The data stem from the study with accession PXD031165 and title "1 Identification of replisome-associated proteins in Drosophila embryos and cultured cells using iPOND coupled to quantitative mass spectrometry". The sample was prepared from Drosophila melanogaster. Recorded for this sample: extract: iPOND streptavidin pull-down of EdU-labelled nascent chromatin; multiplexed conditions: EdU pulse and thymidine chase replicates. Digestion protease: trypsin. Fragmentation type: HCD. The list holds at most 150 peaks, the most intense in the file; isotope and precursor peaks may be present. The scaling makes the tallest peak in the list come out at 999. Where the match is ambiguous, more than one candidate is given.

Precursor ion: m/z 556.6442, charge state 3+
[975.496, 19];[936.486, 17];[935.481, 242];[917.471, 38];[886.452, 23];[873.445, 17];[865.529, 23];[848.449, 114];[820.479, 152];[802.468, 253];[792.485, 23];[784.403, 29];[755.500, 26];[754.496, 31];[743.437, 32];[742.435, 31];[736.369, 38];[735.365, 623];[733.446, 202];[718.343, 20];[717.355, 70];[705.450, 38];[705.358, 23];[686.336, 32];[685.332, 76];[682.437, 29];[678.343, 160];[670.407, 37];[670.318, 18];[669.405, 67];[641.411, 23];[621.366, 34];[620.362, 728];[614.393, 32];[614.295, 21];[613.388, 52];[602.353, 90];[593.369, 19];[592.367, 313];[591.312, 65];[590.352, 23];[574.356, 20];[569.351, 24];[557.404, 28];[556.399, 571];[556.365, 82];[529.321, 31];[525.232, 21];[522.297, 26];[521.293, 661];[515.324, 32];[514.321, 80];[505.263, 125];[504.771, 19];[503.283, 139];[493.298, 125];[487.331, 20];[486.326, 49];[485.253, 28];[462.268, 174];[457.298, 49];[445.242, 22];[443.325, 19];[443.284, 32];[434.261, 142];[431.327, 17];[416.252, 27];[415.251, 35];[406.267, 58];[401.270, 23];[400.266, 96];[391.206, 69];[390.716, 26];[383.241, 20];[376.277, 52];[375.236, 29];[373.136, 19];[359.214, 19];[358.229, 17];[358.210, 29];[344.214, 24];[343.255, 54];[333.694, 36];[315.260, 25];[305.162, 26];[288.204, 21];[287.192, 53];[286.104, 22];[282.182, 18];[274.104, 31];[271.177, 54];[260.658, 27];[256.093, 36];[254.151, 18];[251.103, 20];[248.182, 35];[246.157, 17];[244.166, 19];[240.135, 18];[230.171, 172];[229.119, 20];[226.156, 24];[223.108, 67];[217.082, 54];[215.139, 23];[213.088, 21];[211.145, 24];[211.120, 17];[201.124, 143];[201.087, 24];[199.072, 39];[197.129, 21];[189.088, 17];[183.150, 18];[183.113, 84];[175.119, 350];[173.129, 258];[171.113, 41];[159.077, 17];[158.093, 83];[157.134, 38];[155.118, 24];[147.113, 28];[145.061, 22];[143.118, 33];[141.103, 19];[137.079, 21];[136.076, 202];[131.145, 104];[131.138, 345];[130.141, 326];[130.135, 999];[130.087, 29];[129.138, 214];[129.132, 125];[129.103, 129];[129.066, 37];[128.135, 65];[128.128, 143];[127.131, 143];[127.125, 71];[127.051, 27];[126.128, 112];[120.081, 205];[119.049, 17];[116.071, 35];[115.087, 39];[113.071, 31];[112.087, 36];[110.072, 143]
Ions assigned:
R-NH3 immonium	112.087
F immonium	120.081
reporter	126.128
internal GS-H2O	127.051
reporter	127.125
reporter	127.131
reporter	128.128
reporter	128.135
reporter	129.132
reporter	129.138
reporter	130.135
reporter	130.141
reporter	131.138
reporter	131.145
internal LG-CO	143.118
internal GS	145.061
y1-NH3	158.093
internal LG	171.113
internal IS-CO	173.129
y1	175.119
internal IS-H2O	183.113
internal SE-CO	189.088
internal SE-H2O	199.072
internal IS	201.124
internal SE	217.082
intact tag	230.171
internal GSE-H2O	256.093
y2-NH3	271.177
internal GSE	274.104
b1	287.192
y2	288.204
y3-NH3	358.210
y3	375.236
a2	406.267
b2	434.261
y4-NH3	445.242
y4	462.268
a3	493.298
b3-H2O	503.283
b3	521.293
b3 isotope	522.297
y5	591.312
a4	592.367
a4 isotope	593.369
b4-H2O	602.353
b4	620.362
b4 isotope	621.366
y6	678.343
a5	705.450
y7-H2O	717.355
y7-NH3	718.343
b5	733.446
y7	735.365
y7 isotope	736.369
a6	792.485
b6-H2O	802.468
b6	820.479
y8	848.449
y9-H2O	917.471
y9	935.481
y9 isotope	936.486
Candidate sequences:
1. [+229.1629]-GFSVISLGSESSLR - almost certain
Mods: a TMT 6/10/11-plex tag on the N-terminus; Monoisotopic mass: 1666.9093 Da; Precursor mass error: +0.9 ppm; Protein match: Cleavage and polyadenylation specificity factor subunit 6 (Cpsf6, Q9VSH4); Location: 137-150; Measured neutral mass: 1666.911 Da; Residues whose order the peaks leave open: none